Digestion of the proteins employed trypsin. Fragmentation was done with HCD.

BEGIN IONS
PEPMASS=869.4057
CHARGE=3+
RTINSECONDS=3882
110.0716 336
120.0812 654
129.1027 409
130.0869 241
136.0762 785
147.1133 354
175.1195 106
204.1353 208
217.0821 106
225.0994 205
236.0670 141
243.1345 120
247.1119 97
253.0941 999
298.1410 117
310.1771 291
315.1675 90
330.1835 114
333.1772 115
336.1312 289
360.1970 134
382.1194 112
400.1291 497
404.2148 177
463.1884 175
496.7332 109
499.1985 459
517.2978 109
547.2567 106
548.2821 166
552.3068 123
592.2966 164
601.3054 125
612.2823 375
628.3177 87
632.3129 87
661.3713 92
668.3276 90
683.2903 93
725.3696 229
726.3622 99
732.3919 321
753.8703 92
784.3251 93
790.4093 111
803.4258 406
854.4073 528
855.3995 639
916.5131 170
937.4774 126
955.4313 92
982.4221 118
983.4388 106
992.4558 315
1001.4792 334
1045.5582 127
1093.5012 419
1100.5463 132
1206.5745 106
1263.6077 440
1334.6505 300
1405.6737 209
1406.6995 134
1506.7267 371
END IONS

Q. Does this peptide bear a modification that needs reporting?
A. Yes, record oxidation on M4.

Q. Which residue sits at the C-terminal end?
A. K (lysine).

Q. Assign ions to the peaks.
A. y1 147.1133, y2 204.1353, y3 333.1772, y4 404.2148, y5 517.2978, y7 732.3919, y8 803.4258, y9 916.5131, y10 1045.5582, b2 217.0821, b4 463.1884, b9 982.4221, y1-H2O 129.1027, y1-NH3 130.0869, y3-H2O 315.1675, b3-H2O 298.1410, internal VM[+15.9949]L 360.1970, imm. Y 136.0762

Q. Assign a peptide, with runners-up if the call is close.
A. DTVM[+15.9949]LGADYYETDAEIASQLAEGK (90%)
Probable second peptide in the scan: DHM[+15.9949]VLLEFVTAAGITHGMDELYK/3 at m/z 869.43, with b2 253.0941, y2 310.1771, b3 400.1291, b4 499.1985, y4 552.3068, b5 612.2823, b6 725.3696, b7 854.4073, y7 855.3995, y8 992.4558, b8 1001.4792, y9 1093.5012, b9 1100.5463, y11 1263.6077, y12 1334.6505, y13 1405.6737, y14 1506.7267